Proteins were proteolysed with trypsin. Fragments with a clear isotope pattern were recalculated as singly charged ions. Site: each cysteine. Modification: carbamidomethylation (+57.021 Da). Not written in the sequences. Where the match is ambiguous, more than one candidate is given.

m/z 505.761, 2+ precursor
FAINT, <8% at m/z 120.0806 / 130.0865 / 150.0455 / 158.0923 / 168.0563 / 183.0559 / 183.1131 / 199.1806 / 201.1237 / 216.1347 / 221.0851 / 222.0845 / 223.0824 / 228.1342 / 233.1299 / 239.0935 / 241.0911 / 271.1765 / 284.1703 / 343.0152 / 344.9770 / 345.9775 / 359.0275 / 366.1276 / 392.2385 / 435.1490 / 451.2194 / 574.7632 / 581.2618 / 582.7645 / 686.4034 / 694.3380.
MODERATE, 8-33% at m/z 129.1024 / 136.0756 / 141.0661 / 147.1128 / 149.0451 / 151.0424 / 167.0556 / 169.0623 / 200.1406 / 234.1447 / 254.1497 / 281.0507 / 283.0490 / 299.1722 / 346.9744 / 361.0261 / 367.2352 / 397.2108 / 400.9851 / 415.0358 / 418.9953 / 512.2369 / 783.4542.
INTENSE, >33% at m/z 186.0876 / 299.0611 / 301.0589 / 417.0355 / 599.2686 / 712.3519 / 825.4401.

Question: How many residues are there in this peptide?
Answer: Its length is 9 residues.

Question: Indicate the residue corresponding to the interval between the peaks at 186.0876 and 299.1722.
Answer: The interval measures 113.0846 and matches leucine or isoleucine (L/I), residue mass 113.0841.

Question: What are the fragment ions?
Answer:
  129.1024 y1-H2O
  130.0865 y1-NH3
  136.0756 immonium Y
  147.1128 y1
  158.0923 a2
  169.0623 b2-NH3
  183.1131 internal-IS-H2O
  186.0876 b2
  200.1406 internal-NI-CO
  201.1237 internal-IS
  216.1347 y2-H2O
  228.1342 internal-NI
  234.1447 y2
  271.1765 a3
  299.1722 b3
  366.1276 internal-SDY
  397.2108 y3
  512.2369 y4
  581.2618 y5-H2O
  599.2686 y5
  694.3380 y6-H2O
  712.3519 y6
  825.4401 y7

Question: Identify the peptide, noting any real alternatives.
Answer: ANIISDYSK
Confidence in the match: confident

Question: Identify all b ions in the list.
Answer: b2 and b3.

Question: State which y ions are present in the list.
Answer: y1, y2, y3, y4, y5, y6 and y7.

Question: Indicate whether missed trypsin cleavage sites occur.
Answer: No, none.

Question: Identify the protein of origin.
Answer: Uncharacterized protein LOC113491835 (LOC113491835, A0A7E5V940, Trichoplusia ni), residues 71 to 79.